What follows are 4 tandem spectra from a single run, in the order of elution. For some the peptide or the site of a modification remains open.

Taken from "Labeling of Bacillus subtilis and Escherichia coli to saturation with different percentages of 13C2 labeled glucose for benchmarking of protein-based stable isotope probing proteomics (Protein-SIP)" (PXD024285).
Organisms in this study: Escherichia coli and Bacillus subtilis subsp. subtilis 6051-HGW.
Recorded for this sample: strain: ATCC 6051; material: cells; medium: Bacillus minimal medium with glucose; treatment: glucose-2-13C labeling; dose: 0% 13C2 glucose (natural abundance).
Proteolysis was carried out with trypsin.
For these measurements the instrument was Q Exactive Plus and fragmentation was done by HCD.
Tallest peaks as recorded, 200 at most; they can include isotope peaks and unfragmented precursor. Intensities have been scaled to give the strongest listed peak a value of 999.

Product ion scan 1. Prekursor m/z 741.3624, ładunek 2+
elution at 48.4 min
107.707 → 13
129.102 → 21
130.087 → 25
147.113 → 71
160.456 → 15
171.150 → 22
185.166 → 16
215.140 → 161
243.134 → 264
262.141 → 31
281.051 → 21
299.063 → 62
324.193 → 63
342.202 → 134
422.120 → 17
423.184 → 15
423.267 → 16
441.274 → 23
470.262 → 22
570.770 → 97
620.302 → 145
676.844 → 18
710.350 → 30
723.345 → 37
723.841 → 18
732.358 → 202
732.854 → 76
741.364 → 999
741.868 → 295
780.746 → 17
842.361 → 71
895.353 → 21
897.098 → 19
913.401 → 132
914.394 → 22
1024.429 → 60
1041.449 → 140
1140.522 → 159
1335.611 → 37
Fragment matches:
y1: 147.113
y8: 842.361
y9: 913.401
y10: 1041.449
y11: 1140.522
y11^2: 570.770
y12^2: 620.302
y13^2: 676.844
b2: 243.134
b3: 342.202
b4: 441.274
b13: 1335.611
y1-H2O: 129.102
y1-NH3: 130.087
y10-NH3: 1024.429
b3-H2O: 324.193
b4-H2O: 423.267
a2: 215.140
precursor-H2O^2: 732.358
precursor^2: 741.364
precursor-H2O^2 M+1: 732.854
precursor^2 M+1: 741.868
Sequence: ELVVQAGNTGTQDK plus a sodium ion in place of a proton (+21.982 Da), site not determined (strong, 90%)

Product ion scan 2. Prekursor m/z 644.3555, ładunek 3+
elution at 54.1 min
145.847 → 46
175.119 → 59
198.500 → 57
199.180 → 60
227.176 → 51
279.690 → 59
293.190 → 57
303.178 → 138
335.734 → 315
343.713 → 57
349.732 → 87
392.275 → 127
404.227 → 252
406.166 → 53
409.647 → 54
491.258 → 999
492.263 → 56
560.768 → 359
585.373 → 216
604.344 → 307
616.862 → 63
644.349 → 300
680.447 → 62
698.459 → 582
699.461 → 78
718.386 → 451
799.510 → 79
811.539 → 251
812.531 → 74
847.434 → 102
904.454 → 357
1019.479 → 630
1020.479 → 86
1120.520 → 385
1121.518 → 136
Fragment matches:
y1: 175.119
y3: 303.178
y4: 404.227
y5: 491.258
y6: 604.344
y7: 718.386
y8: 847.434
y9: 904.454
y10: 1019.479
y11: 1120.520
y11^2: 560.768
b5: 585.373
b5^2: 293.190
b6: 698.459
b6^2: 349.732
b7: 811.539
b6-H2O: 680.447
internal LI-CO: 199.180
internal LI: 227.176
y5 M+1: 492.263
b6 M+1: 699.461
y10 M+1: 1020.479
y11 M+1: 1121.518
Sequence: KKQSLILTN[+0.9840]GENLSTGAR (strong, 90%)
Chemical formula: C81H143N25O29 | Share of listed intensity explained: 82% | Bond coverage: 12 of 17 | Stretches of unproven order: K1-L5, G16-A17

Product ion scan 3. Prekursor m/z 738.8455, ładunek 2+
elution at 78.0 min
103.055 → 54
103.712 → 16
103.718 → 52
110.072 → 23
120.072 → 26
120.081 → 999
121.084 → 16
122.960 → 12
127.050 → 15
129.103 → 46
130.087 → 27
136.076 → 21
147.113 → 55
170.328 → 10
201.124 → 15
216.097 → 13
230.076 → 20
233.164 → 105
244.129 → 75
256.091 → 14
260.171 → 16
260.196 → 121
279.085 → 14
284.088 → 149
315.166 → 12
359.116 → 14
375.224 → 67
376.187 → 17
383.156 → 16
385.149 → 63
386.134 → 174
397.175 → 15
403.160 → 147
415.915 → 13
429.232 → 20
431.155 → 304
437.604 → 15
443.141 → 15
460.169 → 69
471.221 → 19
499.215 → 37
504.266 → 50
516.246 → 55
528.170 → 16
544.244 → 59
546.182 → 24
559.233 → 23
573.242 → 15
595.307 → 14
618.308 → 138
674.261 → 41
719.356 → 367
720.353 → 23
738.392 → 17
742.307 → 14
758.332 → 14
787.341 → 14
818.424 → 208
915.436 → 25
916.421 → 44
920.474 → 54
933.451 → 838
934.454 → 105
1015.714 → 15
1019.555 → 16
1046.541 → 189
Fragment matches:
y1: 147.113
y2: 260.196
y3: 375.224
y4: 504.266
y5: 618.308
y6: 719.356
y7: 818.424
y8: 933.451
y9: 1046.541
b3: 284.088
b4: 431.155
b5: 544.244
b7: 758.332
y1-H2O: 129.103
y1-NH3: 130.087
y8-H2O: 915.436
y8-NH3: 916.421
a2: 127.050
a3: 256.091
a4: 403.160
a5: 516.246
internal VT: 201.124
internal TN: 216.097
internal VTN: 315.166
internal FID: 376.187
internal IDVT: 429.232
internal TNED: 460.169
F immonium: 120.081
F immonium M+1: 121.084
y8 M+1: 934.454
Sequence: N[-17.0265]GEFIDVTNEDLK (moderate, 70%)

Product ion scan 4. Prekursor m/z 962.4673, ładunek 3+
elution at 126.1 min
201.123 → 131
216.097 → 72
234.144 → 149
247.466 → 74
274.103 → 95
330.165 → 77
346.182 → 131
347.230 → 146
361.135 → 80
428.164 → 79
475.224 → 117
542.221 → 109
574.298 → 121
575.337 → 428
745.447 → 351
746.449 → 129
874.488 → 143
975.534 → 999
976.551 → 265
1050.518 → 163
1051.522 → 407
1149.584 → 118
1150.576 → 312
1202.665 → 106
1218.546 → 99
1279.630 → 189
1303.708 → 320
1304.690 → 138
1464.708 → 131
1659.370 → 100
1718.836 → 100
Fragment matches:
y2: 234.144
y3: 347.230
y5: 575.337
y7: 745.447
y8: 874.488
y9: 975.534
y11: 1202.665
y12: 1303.708
b3: 274.103
b4: 361.135
b6-H2O: 542.221
b11-H2O: 1218.546
internal LS: 201.123
internal SQ: 216.097
y7 M+1: 746.449
Sequence: SN[+0.9840]ASQAFTWLENTETNITEGIDILSK via the M+2 peak (strong, 90%)
Chemical formula: C125H195N31O47 | Share of listed intensity explained: 57% | Bond coverage: 10 of 25 | Stretches of unproven order: S1-A3, Q5-E14, N16-I17, G20-I21, D22-I23, S25-K26